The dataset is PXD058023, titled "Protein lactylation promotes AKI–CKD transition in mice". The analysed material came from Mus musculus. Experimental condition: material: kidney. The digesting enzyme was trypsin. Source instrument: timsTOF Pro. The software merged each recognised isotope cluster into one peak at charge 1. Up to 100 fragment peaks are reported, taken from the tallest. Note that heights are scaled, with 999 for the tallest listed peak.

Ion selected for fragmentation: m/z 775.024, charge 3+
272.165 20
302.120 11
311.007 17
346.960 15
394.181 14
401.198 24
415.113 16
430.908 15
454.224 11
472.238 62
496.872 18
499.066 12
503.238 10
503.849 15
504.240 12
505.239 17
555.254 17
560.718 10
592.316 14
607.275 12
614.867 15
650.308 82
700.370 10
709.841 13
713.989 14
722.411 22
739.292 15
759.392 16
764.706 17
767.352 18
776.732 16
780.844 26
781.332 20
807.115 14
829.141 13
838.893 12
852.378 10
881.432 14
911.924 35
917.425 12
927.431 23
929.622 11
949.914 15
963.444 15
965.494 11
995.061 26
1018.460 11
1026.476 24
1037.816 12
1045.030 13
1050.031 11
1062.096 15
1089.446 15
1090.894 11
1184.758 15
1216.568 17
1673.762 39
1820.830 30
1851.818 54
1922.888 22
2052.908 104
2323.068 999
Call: GK[hydroxyisobutyryl]EAPFTHFDPSC[Carbamidomethyl]LFPAC[Carbamidomethyl]R, outside chance, 35%
Measured neutral mass: 2322.050 Da
Marked peaks: 272.17 [b2], 401.20 [b3], 454.22 [b4-18], 472.24 [b4], 503.24 [y4], 650.31 [y5], 780.84 [b13^2], 917.43 [y15-18^2], 1026.48 [y17^2], 1216.57 [b10], 1673.76 [b14], 1820.83 [b15], 1851.82 [y15], 1922.89 [y16], 2323.07 [parent]